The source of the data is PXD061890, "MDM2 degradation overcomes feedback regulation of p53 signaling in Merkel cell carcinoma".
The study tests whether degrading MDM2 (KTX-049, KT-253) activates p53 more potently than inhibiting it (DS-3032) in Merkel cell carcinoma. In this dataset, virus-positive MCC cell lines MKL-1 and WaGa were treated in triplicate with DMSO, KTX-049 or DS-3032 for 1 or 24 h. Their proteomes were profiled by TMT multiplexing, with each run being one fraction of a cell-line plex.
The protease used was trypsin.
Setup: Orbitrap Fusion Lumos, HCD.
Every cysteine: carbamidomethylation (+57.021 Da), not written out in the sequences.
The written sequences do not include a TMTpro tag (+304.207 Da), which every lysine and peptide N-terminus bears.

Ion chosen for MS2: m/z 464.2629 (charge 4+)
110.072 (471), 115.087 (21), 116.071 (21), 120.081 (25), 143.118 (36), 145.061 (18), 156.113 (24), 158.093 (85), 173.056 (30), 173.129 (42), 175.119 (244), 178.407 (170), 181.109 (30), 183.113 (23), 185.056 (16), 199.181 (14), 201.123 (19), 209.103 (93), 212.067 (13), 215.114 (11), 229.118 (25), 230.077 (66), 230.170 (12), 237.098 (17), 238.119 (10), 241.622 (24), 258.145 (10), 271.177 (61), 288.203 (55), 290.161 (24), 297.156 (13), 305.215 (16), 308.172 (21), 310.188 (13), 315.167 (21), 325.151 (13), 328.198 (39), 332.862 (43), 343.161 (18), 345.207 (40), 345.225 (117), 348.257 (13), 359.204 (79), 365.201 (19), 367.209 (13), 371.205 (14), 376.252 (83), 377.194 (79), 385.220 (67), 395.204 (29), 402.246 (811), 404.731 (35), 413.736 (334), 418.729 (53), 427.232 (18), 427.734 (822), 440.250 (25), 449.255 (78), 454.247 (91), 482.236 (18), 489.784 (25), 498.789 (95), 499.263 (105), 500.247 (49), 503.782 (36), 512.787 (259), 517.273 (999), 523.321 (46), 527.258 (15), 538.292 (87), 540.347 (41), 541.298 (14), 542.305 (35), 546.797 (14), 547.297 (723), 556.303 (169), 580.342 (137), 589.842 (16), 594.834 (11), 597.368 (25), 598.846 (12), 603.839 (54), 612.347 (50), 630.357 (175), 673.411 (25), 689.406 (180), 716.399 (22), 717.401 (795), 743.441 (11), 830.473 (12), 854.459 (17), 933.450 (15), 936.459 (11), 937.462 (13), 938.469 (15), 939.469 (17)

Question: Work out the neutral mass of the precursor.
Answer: It is 1853.022 Da, since (m/z − 1.00728) × 4 gives that value.

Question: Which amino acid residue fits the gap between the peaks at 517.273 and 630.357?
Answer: They sit 113.084 apart, and that matches leucine or isoleucine (L/I) (residue mass 113.084).

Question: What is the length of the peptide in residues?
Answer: It has 15 residues.

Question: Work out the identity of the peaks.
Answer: 517.273 [y(5)]; 427.734 [b(5)^2]; 402.246 [y(4)]; 717.401 [b(4)]; 547.297 [b(8)-H2O^2]; 110.072 [H immonium]; 512.787 [b(7)^2]; 175.119 [y(1)]; 689.406 [a(4)]; 630.357 [y(6)]; 556.303 [b(8)^2]; 580.342 [b(3)]; 345.225 [y(3)]; 499.263 [y(5)-H2O]; 209.103 [int HA]; 454.247 [b(6)-H2O^2]; 158.093 [y(1)-NH3]; 376.252 [b(1)]; 359.204 [b(4)^2]; 385.220 [y(4)-NH3]; 230.077 [int DGG]; 271.177 [y(2)-NH3]; 288.203 [y(2)]; 603.839 [b(9)-H2O^2]; 418.729 [b(5)-H2O^2]; 612.347 [y(6)-H2O]; 500.247 [y(5)-NH3]; 523.321 [b(2)]; 173.129 [int SL-CO]; 328.198 [y(3)-NH3]; 503.782 [b(7)-H2O^2]; 181.109 [int HA-CO]; 173.056 [int DG]; 395.204 [int HAVS]; 120.081 [F immonium]; 229.118 [int LD]; 183.113 [int SL-H2O]; 308.172 [int HAV]; 201.123 [int SL]; 145.061 [int DG-CO]; 343.161 [int LDGG]; 854.459 [b(5)]; 305.215 [whole tag]; 371.205 [b(8)^3]; 348.257 [a(1)]; 830.473 [y(8)]; 743.441 [y(7)]; 258.145 [int AVS]

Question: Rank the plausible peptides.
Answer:
1. AFGHHAVSLLDGGLR | confident, 99%

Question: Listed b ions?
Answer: b1, b2, b3, b4, b5, b7 and b8.

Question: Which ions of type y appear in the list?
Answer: y1, y2, y3, y4, y5, y6, y7 and y8.